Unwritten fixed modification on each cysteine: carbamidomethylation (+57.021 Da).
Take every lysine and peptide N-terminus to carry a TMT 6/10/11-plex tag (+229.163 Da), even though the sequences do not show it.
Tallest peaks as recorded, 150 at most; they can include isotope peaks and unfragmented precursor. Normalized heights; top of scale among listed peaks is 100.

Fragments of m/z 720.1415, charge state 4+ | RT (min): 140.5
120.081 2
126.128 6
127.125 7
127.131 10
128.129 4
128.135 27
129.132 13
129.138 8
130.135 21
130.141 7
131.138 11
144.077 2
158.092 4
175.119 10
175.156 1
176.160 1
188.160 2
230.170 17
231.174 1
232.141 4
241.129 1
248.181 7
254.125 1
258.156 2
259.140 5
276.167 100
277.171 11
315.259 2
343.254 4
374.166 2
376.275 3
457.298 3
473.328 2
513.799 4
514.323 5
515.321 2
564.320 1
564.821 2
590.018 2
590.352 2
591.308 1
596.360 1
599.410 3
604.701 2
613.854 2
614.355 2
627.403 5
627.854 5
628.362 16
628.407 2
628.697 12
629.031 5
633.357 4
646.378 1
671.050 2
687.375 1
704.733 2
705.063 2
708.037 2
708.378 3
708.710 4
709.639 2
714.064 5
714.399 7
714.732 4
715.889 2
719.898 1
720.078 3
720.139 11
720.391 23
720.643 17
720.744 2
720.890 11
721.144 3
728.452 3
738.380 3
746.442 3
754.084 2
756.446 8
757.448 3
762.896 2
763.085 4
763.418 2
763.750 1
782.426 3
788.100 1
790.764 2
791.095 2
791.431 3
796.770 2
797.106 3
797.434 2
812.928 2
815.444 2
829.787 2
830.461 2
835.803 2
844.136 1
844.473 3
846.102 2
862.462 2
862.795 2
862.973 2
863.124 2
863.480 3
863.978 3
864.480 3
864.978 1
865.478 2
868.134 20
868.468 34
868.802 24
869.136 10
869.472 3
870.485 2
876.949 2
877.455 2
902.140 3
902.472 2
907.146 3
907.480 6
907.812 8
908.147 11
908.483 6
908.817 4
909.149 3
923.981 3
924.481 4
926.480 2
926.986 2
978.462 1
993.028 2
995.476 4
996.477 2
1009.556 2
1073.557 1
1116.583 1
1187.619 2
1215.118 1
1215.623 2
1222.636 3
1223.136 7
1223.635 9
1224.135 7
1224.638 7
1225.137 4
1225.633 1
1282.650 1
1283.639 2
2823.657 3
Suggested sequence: LNGLENRVEVGKDQEFTVDTR (confidence 99%)
Molecular formula: C118[13C]8H207N33[15N]2O41
Precursor mass error: -1.0 ppm
Bonds covered: 18 of 20
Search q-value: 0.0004
Source protein: Filamin-B (FLNB, O75369)
Position in protein: 949-969
Measured neutral mass: 2876.537 Da
What each peak is: imm(F) 120.081 | reporter ion 126.128 | reporter ion 127.125 | reporter ion 127.131 | reporter ion 128.129 | reporter ion 128.135 | reporter ion 129.132 | reporter ion 129.138 | reporter ion 130.135 | reporter ion 130.141 | reporter ion 131.138 | y1-NH3 158.092 | y1 175.119 | cleaved tag 230.170 | cleaved tag isotope 231.174 | y2-H2O 258.156 | y2-NH3 259.140 | y2 276.167 | y2 isotope 277.171 | a1 315.259 | b1 343.254 | y3-NH3 374.166 | b2 457.298 | b7^2 513.799 | b3 514.323 | b12^3 590.018 | b12^3 isotope 590.352 | y5 591.308 | a4 599.410 | b4 627.403 | b9^2 627.854 | b13^3 628.362 | b4 isotope 628.407 | b13^3 isotope 628.697 | b13^3 2nd isotope 629.031 | b14^3 671.050 | y16^3 708.037 | b15^3 714.064 | b15^3 isotope 714.399 | b15^3 2nd isotope 714.732 | p-NH3^4 715.889 | p^4 720.139 | p^4 isotope 720.391 | p^4 2nd isotope 720.643 | p^4 3rd isotope 720.890 | a5 728.452 | y6 738.380 | b5 756.446 | b5 isotope 757.448 | y11^2 762.896 | b16^3 763.085 | b16^3 isotope 763.418 | b16^3 2nd isotope 763.750 | b17^3 796.770 | b17^3 isotope 797.106 | b17^3 2nd isotope 797.434 | b18^3 829.787 | b19^3 868.134 | b19^3 isotope 868.468 | b19^3 2nd isotope 868.802 | b19^3 3rd isotope 869.136 | y13^2 876.949 | y13^2 isotope 877.455 | y14^2 926.480 | y14^2 isotope 926.986 | y8-NH3 978.462 | y8 995.476 | y8 isotope 996.477 | b7-NH3 1009.556

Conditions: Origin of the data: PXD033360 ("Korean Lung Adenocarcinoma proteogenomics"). Origin (species): Homo sapiens. The sample: material: lung tissue; clinical group: never-smoker lung adenocarcinoma without EGFR or ALK alteration; extract: tryptic peptides, high-pH reversed-phase fraction, global proteome; fraction: 13. For digestion, trypsin was used. Instrument: Q Exactive, HCD.